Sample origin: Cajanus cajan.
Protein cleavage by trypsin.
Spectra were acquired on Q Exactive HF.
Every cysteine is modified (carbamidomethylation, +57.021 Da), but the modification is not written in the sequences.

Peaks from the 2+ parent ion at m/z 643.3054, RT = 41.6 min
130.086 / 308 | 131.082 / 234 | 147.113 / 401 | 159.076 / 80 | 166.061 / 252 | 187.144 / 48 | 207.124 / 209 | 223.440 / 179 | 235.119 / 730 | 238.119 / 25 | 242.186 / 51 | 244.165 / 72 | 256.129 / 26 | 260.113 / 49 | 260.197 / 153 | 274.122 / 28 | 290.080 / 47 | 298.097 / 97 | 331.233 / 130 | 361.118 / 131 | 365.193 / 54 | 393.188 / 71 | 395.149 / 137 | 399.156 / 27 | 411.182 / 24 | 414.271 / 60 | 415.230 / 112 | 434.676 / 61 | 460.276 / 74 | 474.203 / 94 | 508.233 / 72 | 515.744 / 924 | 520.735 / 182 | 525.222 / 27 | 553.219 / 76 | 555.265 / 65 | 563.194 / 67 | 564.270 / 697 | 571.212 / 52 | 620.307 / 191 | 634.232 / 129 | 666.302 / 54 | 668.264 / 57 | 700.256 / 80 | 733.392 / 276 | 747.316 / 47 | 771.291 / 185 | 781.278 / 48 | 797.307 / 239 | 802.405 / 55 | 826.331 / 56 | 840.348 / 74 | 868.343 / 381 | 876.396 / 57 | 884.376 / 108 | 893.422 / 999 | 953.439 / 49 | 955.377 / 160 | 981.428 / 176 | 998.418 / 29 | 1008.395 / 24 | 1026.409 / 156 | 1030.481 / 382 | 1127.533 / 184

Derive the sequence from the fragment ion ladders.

The 2+ precursor at m/z 643.3054 corresponds to a neutral mass of 1284.596 Da.

y ions, from the C-terminus, starting at water plus a proton (19.018):
y1 147.113: +128.095 = K
y2 260.197: +113.084 = L/I
y3 331.233: +71.036 = A
y4 460.276: +129.043 = E
y5 620.307: +160.031 = C(+57.02)
y6 733.392: +113.085 = L/I
y7 893.422: +160.030 = C(+57.02)
y8 1030.481: +137.059 = H
y9 1127.533: +97.052 = P
What is left from the last y ion to MH+: 158.07 = a gap, perhaps A + S, or G + T

The b series is read from the N-terminus and starts from a proton (1.007):
b2 159.076: +158.069 = a gap, perhaps A + S, or G + T
b3 256.129: +97.053 = P
b4 393.188: +137.059 = H
b5 553.219: +160.031 = C(+57.02)
b6 666.302: +113.083 = L/I
b7 826.331: +160.029 = C(+57.02)
b8 955.377: +129.046 = E
b9 1026.409: +71.032 = A
From the last b ion up to MH+ less water: 241.18 = a gap, perhaps K + L/I

From these steps alone: <gap 158.069>PHCLCEALK. L is written for L/I.

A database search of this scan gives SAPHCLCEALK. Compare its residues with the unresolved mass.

- SA: calculated 158.069, observed 158.069
Its calculated mass is 1284.595 Da, and the precursor gives 1284.596.

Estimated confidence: 0.99
Marked peaks: [(130.086, "y1-NH3"), (131.082, "a2"), (147.113, "y1"), (159.076, "b2"), (207.124, "PH-CO internal"), (235.119, "PH internal"), (238.119, "b3-H2O"), (242.186, "y2-H2O"), (256.129, "b3"), (260.197, "y2"), (274.122, "CL internal"), (290.080, "CE internal"), (298.097, "HC internal"), (331.233, "y3"), (361.118, "CEA internal"), (365.193, "a4"), (393.188, "b4"), (395.149, "PHC internal"), (411.182, "HCL internal"), (460.276, "y4"), (474.203, "LCEA internal"), (508.233, "PHCL internal"), (515.744, "y8++"), (525.222, "a5"), (553.219, "b5"), (555.265, "y9-H2O++"), (563.194, "CLCE internal"), (564.270, "y9++"), (571.212, "HCLC internal"), (620.307, "y5"), (666.302, "b6"), (668.264, "PHCLC internal"), (733.392, "y6"), (797.307, "PHCLCE internal"), (826.331, "b7"), (876.396, "y7-NH3"), (893.422, "y7"), (955.377, "b8"), (998.418, "a9"), (1008.395, "b9-H2O"), (1026.409, "b9"), (1030.481, "y8"), (1127.533, "y9")]